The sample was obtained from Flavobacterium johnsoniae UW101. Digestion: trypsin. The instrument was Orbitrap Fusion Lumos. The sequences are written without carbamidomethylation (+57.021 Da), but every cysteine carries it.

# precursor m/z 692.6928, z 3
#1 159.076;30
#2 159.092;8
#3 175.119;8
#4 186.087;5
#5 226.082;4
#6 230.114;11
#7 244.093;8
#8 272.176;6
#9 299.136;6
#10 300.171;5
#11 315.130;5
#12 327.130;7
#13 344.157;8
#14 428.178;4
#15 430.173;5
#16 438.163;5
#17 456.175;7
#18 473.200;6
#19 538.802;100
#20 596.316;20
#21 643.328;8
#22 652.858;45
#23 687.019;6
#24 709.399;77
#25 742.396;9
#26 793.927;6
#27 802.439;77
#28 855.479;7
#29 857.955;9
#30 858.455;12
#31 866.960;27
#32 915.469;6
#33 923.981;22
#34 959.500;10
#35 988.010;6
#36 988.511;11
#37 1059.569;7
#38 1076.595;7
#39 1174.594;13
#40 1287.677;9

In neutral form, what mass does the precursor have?
Mass (neutral) 2075.057 Da, computed as (m/z − 1.00728) × 3.

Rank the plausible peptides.
TGANEWLIDGFLVNTNRR
Confidence in the match: 0.99

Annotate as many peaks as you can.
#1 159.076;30 b2
#2 159.092;8 imm(W)
#3 175.119;8 y1
#4 186.087;5 internal-AN
#5 226.082;4 internal-NE-H2O
#6 230.114;11 b3
#7 244.093;8 internal-NE
#8 272.176;6 internal-WL-CO
#9 299.136;6 unassigned
#10 300.171;5 internal-WL
#11 315.130;5 internal-ANE
#12 327.130;7 b4-NH3
#13 344.157;8 b4
#14 428.178;4 unassigned
#15 430.173;5 internal-NEW
#16 438.163;5 unassigned
#17 456.175;7 b5-NH3
#18 473.200;6 b5
#19 538.802;100 y9^2+
#20 596.316;20 y10^2+
#21 643.328;8 y5-NH3
#22 652.858;45 y11^2+
#23 687.019;6 p-NH3^3+
#24 709.399;77 y12^2+
#25 742.396;9 y6-NH3
#26 793.927;6 y13-NH3^2+
#27 802.439;77 y13^2+
#28 855.479;7 y7-NH3
#29 857.955;9 y14-H2O^2+
#30 858.455;12 y14-NH3^2+
#31 866.960;27 y14^2+
#32 915.469;6 y15-NH3^2+
#33 923.981;22 y15^2+
#34 959.500;10 y16^2+
#35 988.010;6 y17^2+
#36 988.511;11 y17^2+ M+1
#37 1059.569;7 y9-NH3
#38 1076.595;7 y9
#39 1174.594;13 y10-NH3
#40 1287.677;9 y11-NH3

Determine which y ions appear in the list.
y1, y9, y10, y11, y12, y13, y14, y15, y16 and y17.